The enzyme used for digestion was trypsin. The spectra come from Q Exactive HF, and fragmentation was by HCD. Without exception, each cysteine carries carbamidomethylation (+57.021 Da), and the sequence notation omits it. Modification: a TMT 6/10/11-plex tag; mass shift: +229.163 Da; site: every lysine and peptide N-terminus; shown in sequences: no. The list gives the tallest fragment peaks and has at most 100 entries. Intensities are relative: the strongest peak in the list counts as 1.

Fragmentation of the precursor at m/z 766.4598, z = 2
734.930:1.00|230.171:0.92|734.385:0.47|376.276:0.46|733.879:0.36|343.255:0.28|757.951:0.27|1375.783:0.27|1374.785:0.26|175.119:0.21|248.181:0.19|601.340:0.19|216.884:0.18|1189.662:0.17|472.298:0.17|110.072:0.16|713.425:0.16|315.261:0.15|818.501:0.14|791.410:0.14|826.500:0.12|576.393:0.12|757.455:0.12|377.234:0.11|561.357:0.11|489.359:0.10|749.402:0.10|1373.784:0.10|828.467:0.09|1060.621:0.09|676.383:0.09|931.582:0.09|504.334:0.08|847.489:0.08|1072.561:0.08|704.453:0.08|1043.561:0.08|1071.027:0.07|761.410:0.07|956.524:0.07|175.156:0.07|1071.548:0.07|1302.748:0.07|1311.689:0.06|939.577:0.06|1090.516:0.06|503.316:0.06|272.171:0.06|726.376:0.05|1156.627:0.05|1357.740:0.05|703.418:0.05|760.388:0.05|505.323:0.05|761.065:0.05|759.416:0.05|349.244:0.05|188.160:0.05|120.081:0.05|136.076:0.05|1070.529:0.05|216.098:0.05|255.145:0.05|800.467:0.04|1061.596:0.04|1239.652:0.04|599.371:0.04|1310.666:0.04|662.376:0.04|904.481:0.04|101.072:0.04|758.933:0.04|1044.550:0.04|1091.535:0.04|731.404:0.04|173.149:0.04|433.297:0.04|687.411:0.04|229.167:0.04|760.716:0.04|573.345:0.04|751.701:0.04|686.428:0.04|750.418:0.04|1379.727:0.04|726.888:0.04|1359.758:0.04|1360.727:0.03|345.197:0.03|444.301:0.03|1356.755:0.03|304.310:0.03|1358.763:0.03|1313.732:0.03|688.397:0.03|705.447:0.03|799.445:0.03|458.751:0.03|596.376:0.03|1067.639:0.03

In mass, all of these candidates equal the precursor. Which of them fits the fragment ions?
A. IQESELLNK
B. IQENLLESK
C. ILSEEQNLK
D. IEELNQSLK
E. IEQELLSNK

It is D, IEELNQSLK. Tally of matched b and y ions: 5 for A, 6 for B, 6 for C, 14 for D and 6 for E.

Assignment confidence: 99%
Ion assignments: 376.276: y1; 489.359: y2; 576.393: y3; 704.453: y4; 818.501: y5; 931.582: y6; 1060.621: y7; 1189.662: y8; 343.255: b1; 472.298: b2; 601.340: b3; 828.467: b5; 956.524: b6; 1043.561: b7; 315.261: a1; 444.301: a2; 573.345: a3; 800.467: a5; 757.455: parent-H2O++; 757.951: parent-NH3++; 101.072: imm(Q); 230.171: intact tag